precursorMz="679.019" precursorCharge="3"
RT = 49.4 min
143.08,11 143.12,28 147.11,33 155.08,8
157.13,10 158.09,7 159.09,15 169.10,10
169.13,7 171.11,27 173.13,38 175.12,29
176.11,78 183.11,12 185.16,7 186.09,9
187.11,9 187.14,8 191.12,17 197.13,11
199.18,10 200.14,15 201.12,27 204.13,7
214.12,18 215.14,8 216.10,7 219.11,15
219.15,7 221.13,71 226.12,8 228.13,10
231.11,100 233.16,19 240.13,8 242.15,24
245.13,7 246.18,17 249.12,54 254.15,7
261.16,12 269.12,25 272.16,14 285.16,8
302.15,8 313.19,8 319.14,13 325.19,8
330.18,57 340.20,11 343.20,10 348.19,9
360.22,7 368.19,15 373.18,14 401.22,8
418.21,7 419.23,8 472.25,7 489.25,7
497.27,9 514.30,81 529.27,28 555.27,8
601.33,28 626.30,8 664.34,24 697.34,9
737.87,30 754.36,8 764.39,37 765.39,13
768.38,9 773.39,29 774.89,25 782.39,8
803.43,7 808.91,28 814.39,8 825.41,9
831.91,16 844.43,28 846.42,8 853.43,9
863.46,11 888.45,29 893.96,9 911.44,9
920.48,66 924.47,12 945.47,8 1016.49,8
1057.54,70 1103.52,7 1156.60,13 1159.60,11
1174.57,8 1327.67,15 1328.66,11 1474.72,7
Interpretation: FTVAAAFGNVHGVYSPGNVK
Reliability: confident, 99%
Modifications: none; Molecular formula: C94H139N25O26; Bonds covered: 17 of 19; Organism: Phaeodactylum tricornutum; Observed mass: 2034.035 Da; Stretches of unproven order: F1-T2, P16-G17
Explained peaks: 143.08 = int(AA); 143.12 = int(VA-CO); 147.11 = y1; 155.08 = int(PG); 171.11 = int(VA); 173.13 = int(TV-CO); 183.11 = int(TV-H2O); 191.12 = int(AF-CO); 201.12 = int(TV); 214.12 = int(NV); 219.11 = int(AF); 221.13 = a2; 231.11 = b2-H2O; 242.15 = int(VAA); 246.18 = y2; 249.12 = b2; 254.15 = int(TVA-H2O); 269.12 = int(PGN); 272.16 = int(TVA); 313.19 = int(VAAA); 319.14 = int(FGN); 330.18 = b3-H2O; 343.20 = y3-NH3; 348.19 = b3; 360.22 = y3; 368.19 = int(PGNV); 401.22 = b4-H2O; 418.21 = int(FGNV); 419.23 = b4; 472.25 = b5-H2O; 497.27 = y5-NH3; 514.30 = y5; 529.27 = y10++; 601.33 = y6; 664.34 = y13++; 737.87 = y14++; 764.39 = y7; 765.39 = b8; 773.39 = y15++; 808.91 = y16++; 844.43 = y17++; 863.46 = y8; 893.96 = y18++; 920.48 = y9; 1057.54 = y10; 1156.60 = y11; 1327.67 = y13; 1474.72 = y14

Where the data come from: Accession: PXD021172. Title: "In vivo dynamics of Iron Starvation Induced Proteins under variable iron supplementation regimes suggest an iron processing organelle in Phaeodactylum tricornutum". The sample material stems from Phaeodactylum tricornutum. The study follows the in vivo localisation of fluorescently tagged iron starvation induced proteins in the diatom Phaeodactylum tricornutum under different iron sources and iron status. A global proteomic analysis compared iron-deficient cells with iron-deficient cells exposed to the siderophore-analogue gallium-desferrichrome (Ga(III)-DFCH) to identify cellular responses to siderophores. Recorded for this sample: material: cells. Digestion: trypsin. Recorded on Q Exactive Plus.